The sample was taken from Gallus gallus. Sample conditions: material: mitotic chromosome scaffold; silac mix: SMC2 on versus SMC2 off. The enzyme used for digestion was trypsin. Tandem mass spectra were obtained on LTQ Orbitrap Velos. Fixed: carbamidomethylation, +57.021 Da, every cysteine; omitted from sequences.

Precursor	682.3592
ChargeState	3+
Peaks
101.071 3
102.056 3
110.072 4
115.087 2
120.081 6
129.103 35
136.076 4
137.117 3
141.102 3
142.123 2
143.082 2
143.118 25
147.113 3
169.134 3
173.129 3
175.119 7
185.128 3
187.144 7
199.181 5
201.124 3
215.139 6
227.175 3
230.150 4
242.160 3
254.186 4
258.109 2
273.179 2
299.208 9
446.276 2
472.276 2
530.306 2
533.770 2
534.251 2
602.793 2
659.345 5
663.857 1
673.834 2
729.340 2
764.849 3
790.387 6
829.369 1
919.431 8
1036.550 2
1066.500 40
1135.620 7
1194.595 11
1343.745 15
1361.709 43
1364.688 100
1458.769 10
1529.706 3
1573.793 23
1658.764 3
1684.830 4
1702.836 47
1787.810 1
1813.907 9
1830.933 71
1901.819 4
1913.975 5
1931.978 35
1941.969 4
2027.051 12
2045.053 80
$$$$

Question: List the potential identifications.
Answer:
- LTKEDDQQSVLQDITRR 0.99

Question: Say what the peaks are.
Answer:
175.119 → y1
273.179 → y4++
1343.745 → y11
1458.769 → y12
1573.793 → y13
1702.836 → y14
1830.933 → y15
1931.978 → y16
215.139 → b2
472.276 → b4
663.857 → y11-NH3++
1684.830 → y14-H2O
1813.907 → y15-NH3
1913.975 → y16-H2O
187.144 → a2
2045.053 → precursor
101.071 → imm Q
102.056 → imm E

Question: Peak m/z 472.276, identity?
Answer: For m/z 472.276, the assignment is b4: the first 4 residues (LTKE), charge 1+.